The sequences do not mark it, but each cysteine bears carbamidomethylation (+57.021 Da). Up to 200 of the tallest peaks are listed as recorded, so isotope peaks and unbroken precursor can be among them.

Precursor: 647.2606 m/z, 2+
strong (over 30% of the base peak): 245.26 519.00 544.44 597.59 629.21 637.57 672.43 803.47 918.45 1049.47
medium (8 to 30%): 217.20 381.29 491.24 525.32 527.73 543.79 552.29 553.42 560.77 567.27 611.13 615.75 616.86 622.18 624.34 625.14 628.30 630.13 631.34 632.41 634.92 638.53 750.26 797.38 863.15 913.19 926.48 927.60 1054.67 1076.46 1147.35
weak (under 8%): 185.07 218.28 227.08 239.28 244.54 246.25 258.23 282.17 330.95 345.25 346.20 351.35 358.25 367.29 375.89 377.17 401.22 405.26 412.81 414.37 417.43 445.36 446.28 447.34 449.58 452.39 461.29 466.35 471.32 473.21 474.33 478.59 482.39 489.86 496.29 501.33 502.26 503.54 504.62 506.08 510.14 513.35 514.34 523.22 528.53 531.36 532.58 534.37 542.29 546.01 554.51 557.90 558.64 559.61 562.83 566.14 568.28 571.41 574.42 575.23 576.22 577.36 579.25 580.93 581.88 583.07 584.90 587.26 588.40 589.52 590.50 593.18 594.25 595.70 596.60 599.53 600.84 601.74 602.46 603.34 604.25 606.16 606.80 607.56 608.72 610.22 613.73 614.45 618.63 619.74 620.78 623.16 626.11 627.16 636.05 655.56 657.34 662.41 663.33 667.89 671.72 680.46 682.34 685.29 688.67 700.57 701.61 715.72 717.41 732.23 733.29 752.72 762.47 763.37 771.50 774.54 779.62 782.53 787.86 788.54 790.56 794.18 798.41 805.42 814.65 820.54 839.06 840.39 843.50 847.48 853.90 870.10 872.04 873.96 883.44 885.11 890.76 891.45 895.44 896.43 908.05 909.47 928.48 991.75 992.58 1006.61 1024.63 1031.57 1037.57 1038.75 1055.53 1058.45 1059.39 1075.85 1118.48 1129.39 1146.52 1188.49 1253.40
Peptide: DEMDMQYYAK (99%)
Formula: C55H80N12O20S2
Calculated mass: 1292.5053 Da
Mass error: +1.0 ppm
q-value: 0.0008
Species: Saccharomyces cerevisiae
Measured neutral mass: 1292.507 Da
Identified fragments: 381.29 is y_3 | 544.44 is y_4 | 672.43 is y_5 | 803.47 is y_6 | 918.45 is y_7 | 1049.47 is y_8 | 525.32 is y_8(2+) | 245.26 is b_2 | 491.24 is b_4 | 622.18 is b_5 | 750.26 is b_6 | 1076.46 is b_8 | 1147.35 is b_9 | 227.08 is b_2-H2O | 473.21 is b_4-H2O | 895.44 is b_7-H2O | 1058.45 is b_8-H2O | 217.20 is a_2 | 623.16 is b_5 M+1

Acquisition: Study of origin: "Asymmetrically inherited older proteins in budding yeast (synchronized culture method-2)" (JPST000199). Derived from Saccharomyces cerevisiae. Experimental condition: run type: fraction series; material: mother cells; time: one synchronized cell cycle from virgin G1 cells; fraction: 1. Proteins were proteolysed with trypsin. Acquisition instrument: LTQ Orbitrap. Fragments were measured at unit resolution, so match them within 0.5 m/z.